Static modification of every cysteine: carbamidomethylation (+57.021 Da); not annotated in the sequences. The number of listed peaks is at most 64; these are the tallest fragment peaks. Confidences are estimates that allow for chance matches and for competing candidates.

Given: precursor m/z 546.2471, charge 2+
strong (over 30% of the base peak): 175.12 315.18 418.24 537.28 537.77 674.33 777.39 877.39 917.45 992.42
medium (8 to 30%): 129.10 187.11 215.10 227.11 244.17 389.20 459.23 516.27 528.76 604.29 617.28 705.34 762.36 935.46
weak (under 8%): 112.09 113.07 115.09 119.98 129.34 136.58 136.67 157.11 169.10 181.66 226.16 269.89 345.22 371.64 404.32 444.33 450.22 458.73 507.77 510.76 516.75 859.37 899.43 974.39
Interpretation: VDDGTGSDTPK (0.99)
Modified residues: none | Formula: C43H70N12O21 | Monoisotopic mass: 1090.4778 Da | Precursor error: +1.6 ppm | Share of listed intensity explained: 19% | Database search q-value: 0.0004 | Taxon: Mycobacterium tuberculosis | Order not fixed by the main ion series: G6-D8, P10-K11
Labelled peaks: 129.10: y1-H2O, 187.11: a2, 215.10: b2, 226.16: y2-H2O, 244.17: y2, 345.22: y3, 604.29: y6, 705.34: y7, 762.36: y8, 859.37: y9-H2O, 877.39: y9, 992.42: y10

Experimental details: The biological source of the sample is Mycobacterium tuberculosis H37Rv. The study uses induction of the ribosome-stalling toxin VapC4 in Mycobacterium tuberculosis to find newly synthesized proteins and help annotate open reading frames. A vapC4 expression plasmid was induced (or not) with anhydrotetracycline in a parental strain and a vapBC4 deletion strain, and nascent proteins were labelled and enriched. The peptides come from proteins digested with trypsin. Mass spectrometer: Orbitrap Eclipse.